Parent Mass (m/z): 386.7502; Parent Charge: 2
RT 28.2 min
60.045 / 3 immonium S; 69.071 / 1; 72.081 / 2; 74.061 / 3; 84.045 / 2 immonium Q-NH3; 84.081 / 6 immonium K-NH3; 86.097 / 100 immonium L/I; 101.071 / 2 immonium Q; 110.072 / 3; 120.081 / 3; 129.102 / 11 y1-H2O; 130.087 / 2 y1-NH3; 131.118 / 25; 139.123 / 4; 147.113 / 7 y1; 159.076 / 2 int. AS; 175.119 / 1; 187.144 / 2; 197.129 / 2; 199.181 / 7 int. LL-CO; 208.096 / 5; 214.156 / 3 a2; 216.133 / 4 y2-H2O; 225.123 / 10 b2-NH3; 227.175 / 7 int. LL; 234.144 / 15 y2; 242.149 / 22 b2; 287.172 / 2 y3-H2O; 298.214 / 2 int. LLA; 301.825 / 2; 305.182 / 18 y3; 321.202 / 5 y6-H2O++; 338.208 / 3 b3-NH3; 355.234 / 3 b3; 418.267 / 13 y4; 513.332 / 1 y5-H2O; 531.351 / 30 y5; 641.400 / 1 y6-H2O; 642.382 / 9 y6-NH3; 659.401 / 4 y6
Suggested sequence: LQLLASK
Probability: 99%
PTMs: none
Precursor error: +0.5 ppm
Bond coverage: 6 of 6
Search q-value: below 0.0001
Source protein: UDP-N-acetylglucosamine diphosphorylase (SMACR_12608, A0A8S9A7S6)
Protein's organism: Sordaria macrospora
Precursor neutral mass: 771.486 Da
Residues the ladder does not order: none

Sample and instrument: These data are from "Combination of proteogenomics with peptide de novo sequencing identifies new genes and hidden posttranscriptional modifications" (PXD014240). Sampled organism(s): Sordaria macrospora. Recorded for this sample: strain: R19027 (wild type); genotype: wild type; genome: PRJNA391581; material: mycelium; time: 7 days; medium: BMM liquid medium; method: trypsin digestion, pH 8. The digestion used trypsin.